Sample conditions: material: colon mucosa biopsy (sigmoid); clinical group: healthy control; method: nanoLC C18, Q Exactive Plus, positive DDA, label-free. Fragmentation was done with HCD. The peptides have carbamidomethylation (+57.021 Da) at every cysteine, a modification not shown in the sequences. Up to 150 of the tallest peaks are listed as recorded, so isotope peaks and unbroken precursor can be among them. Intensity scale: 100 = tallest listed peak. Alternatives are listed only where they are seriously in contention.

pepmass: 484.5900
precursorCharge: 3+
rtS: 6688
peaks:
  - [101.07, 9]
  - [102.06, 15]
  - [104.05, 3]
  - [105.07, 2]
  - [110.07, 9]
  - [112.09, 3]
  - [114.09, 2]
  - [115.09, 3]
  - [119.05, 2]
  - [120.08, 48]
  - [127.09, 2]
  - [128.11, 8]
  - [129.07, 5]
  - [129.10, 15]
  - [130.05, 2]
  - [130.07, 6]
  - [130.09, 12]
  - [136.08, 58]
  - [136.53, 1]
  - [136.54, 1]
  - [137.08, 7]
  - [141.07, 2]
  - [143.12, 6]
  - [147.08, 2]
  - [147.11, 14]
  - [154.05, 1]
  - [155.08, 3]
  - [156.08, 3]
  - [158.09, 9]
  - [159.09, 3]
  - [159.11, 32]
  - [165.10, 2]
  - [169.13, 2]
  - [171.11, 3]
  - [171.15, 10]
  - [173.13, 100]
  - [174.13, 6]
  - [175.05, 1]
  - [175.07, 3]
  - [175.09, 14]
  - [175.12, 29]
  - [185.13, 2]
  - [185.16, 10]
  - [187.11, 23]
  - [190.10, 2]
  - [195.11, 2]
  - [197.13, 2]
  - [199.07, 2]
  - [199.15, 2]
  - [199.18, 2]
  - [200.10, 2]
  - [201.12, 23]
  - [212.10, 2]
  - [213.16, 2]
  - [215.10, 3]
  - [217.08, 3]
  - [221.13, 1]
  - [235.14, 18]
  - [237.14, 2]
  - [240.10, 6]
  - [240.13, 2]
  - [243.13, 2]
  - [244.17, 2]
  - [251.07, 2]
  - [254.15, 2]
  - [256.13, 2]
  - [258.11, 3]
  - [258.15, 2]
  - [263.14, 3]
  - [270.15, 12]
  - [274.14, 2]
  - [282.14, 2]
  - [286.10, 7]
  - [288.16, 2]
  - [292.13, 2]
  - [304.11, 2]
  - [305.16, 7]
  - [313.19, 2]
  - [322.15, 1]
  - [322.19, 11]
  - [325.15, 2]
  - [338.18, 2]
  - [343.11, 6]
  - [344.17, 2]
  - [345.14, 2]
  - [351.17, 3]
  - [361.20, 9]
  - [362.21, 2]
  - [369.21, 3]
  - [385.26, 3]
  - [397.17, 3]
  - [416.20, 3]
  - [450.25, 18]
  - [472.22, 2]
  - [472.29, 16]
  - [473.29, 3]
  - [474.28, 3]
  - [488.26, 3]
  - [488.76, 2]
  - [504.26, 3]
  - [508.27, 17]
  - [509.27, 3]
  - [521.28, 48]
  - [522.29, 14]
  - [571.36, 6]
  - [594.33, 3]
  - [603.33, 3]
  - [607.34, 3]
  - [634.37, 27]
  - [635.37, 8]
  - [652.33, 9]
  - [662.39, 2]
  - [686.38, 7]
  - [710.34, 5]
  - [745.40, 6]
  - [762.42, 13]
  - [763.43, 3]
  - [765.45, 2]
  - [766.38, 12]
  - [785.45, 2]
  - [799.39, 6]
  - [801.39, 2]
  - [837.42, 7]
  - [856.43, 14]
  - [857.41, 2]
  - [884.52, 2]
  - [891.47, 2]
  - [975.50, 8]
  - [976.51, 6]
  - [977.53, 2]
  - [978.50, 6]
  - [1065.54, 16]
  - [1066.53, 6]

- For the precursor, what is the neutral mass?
  It comes to 1450.748 Da, via (m/z − 1.00728) × 3.

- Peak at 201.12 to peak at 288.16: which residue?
  Here the gap is 87.04, a match for serine (S) with its residue mass of 87.03.

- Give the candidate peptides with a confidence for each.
  SISVSSEQLAQFR 99%

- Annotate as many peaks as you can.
  101.07 imm Q, 102.06 imm E, 112.09 imm R-NH3, 120.08 imm F, 147.08 internal SS-CO, 158.09 y1-NH3, 159.11 internal SV-CO, 173.13 a2, 174.13 a2 13C, 175.07 internal SS, 175.12 y1, 185.13 internal LA, 187.11 internal SV, 199.07 internal SE-H2O, 200.10 internal AQ, 201.12 b2, 217.08 internal SE, 240.10 internal EQ-H2O, 256.13 internal SVS-H2O, 258.11 internal EQ, 270.15 b3-H2O, 274.14 internal SVS, 286.10 internal SSE-H2O, 288.16 b3, 304.11 internal SSE, 305.16 y2-NH3, 313.19 internal QLA, 322.19 y2, 345.14 internal SEQ, 369.21 b4-H2O, 450.25 y3, 504.26 y4-NH3, 521.28 y4, 522.29 y4 13C, 634.37 y5, 745.40 y6-NH3, 762.42 y6, 763.43 y6 13C, 891.47 y7, 978.50 y8, 1065.54 y9, 1066.53 y9 13C

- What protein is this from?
  Carbonic anhydrase 1 (CA1, P00915), residues 216 to 228.